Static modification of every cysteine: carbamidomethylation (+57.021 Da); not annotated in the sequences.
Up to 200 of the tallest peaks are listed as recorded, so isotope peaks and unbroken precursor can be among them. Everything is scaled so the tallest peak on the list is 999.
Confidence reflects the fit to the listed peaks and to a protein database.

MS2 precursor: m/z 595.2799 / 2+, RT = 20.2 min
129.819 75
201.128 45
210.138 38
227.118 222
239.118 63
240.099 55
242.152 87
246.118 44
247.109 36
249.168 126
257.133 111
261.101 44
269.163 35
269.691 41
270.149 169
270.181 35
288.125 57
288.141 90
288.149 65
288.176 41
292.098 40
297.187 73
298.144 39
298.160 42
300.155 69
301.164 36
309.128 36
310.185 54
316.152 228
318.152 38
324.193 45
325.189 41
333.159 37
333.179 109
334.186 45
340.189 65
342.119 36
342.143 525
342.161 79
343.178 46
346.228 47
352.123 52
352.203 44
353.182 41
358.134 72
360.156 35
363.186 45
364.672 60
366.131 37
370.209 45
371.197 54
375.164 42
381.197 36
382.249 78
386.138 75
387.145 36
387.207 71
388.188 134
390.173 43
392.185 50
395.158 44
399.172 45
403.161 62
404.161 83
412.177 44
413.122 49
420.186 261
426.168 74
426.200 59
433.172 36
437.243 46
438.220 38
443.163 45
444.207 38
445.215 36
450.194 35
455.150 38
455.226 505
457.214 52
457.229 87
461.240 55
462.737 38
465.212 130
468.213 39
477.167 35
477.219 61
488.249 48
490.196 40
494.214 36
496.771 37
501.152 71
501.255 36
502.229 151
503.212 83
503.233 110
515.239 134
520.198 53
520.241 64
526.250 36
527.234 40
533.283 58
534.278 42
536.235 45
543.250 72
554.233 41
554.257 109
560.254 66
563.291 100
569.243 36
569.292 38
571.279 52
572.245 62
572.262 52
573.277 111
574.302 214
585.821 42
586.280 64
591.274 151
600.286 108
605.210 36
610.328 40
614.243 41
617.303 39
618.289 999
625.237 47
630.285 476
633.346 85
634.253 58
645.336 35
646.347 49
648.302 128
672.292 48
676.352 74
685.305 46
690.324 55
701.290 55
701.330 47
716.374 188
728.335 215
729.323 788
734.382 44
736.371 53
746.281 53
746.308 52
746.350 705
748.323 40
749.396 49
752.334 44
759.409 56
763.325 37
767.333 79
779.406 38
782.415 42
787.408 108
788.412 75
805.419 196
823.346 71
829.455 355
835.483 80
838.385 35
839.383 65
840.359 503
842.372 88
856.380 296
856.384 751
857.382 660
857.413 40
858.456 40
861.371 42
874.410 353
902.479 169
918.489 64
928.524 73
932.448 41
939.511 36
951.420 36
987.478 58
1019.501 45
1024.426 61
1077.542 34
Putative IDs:
- SDLQQYIDAH - 0.99
Modifications: none | Error: +3.5 ppm | Matched intensity: 39% | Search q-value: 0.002 | Observed mass: 1188.545 Da | Peptide ends: one end was not made by the enzyme | Order not shown by the fragments: S1-D2, A9-H10
Identified fragments: y2 at 227.118, y3 at 342.143, y4 at 455.226, y5 at 618.289, y6 at 746.350, y7 at 874.410, y8 at 987.478, b3 at 316.152, b4 at 444.207, b5 at 572.262, y5-H2O at 600.286, y6-H2O at 728.335, y6-NH3 at 729.323, y6-H2O²⁺ at 364.672, y7-H2O at 856.384, y7-NH3 at 857.382, y9-NH3²⁺ at 543.250, b3-H2O at 298.144, b4-H2O at 426.200, b5-H2O at 554.257, p-H2O²⁺ at 586.280, internal-LQ at 242.152, internal-IDA at 300.155, internal-LQQ at 370.209, internal-YID at 392.185, internal-QYID at 520.241

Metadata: Protein digestion was performed with trypsin. Instrument: timsTOF Pro.